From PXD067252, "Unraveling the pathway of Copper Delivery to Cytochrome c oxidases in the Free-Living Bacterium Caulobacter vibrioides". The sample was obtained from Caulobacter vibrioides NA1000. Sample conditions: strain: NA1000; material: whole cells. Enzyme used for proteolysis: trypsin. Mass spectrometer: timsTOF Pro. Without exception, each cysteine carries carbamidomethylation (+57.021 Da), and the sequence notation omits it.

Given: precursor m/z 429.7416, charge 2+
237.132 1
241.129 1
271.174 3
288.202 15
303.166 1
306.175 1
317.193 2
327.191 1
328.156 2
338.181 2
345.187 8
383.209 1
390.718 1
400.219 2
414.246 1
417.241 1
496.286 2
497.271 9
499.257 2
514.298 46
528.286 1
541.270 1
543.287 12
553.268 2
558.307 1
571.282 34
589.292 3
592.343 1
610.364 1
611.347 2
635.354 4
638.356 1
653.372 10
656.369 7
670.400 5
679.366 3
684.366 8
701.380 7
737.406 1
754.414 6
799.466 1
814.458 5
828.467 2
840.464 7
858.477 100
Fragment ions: {"288.20": "y2 +LR", "417.24": "y3 +E", "514.30": "y4 +P", "670.40": "y5 +R", "345.19": "b3 +STR", "571.28": "b5 +PE", "684.37": "b6 +L", "271.17": "y2-NH3", "400.22": "y3-NH3", "496.29": "y4-H2O", "497.27": "y4-NH3", "653.37": "y5-NH3", "327.19": "y5-NH3^2+", "754.41": "y6-NH3", "553.27": "b5-H2O", "317.19": "a3", "543.29": "a5", "656.37": "a6", "858.48": "prec"}
Proposed sequence: STRPELR
Reliability: 99%
Mods: none
Chemical formula: C35H63N13O12
Precursor mass error: -3.8 ppm
Bonds covered: 5 of 6
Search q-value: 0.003
From protein: Threonine--tRNA ligase (thrS, B8GZS7)
Location: 427-433
Precursor neutral mass: 857.469 Da
Cleavage: one end was not made by the enzyme
Order not fixed by the main ion series: S1-T2